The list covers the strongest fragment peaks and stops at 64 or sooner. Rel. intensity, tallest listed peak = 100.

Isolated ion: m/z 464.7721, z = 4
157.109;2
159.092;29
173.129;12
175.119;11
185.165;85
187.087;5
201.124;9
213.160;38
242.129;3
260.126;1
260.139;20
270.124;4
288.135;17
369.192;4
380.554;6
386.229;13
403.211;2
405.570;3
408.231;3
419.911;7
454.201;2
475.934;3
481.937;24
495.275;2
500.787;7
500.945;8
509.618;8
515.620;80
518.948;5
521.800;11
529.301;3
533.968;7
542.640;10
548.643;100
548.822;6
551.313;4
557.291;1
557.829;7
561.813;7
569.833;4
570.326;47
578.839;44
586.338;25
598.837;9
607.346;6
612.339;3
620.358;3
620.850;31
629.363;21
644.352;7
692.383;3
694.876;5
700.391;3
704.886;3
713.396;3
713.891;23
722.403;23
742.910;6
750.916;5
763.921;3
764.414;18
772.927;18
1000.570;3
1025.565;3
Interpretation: VLVTWTPPRARIAGYR
P(correct): 0.90
PTMs: none
Calculated monoisotopic mass: 1855.0581 Da
Error: +0.7 ppm
Explained intensity: 81%
Bonds covered: 7 of 15
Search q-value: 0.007
Protein match: Fibronectin (Fn1, P11276)
Neutral mass: 1855.059 Da
Assignments:
157.109;2 = y1-H2O
159.092;29 = Imm-W
173.129;12 = int(VT-CO)
175.119;11 = y1
185.165;85 = a2
187.087;5 = ?
201.124;9 = int(VT)
213.160;38 = b2
242.129;3 = ?
260.126;1 = ?
260.139;20 = int(TW-CO)
270.124;4 = int(TW-H2O)
288.135;17 = int(TW)
369.192;4 = ?
380.554;6 = ?
386.229;13 = y10 3+
403.211;2 = ?
405.570;3 = ?
408.231;3 = ?
419.911;7 = y11 3+
454.201;2 = ?
475.934;3 = ?
481.937;24 = y12 3+
495.275;2 = ?
500.787;7 = ?
500.945;8 = ?
509.618;8 = ?
515.620;80 = y13 3+
518.948;5 = ?
521.800;11 = y9-NH3 2+
529.301;3 = ?
533.968;7 = ?
542.640;10 = ?
548.643;100 = y14 3+
548.822;6 = ?
551.313;4 = ?
557.291;1 = ?
557.829;7 = ?
561.813;7 = ?
569.833;4 = ?
570.326;47 = y10-NH3 2+
578.839;44 = y10 2+
586.338;25 = y15 3+
598.837;9 = ?
607.346;6 = ?
612.339;3 = ?
620.358;3 = y11-H2O 2+
620.850;31 = y11-NH3 2+
629.363;21 = y11 2+
644.352;7 = ?
692.383;3 = ?
694.876;5 = ?
700.391;3 = ?
704.886;3 = ?
713.396;3 = y12-H2O 2+
713.891;23 = y12-NH3 2+
722.403;23 = y12 2+
742.910;6 = ?
750.916;5 = ?
763.921;3 = y13-H2O 2+
764.414;18 = y13-NH3 2+
772.927;18 = y13 2+
1000.570;3 = ?
1025.565;3 = ?

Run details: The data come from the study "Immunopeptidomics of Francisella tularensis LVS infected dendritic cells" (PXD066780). Sample preparation did not include digestion with a protease. Instrument: Q Exactive.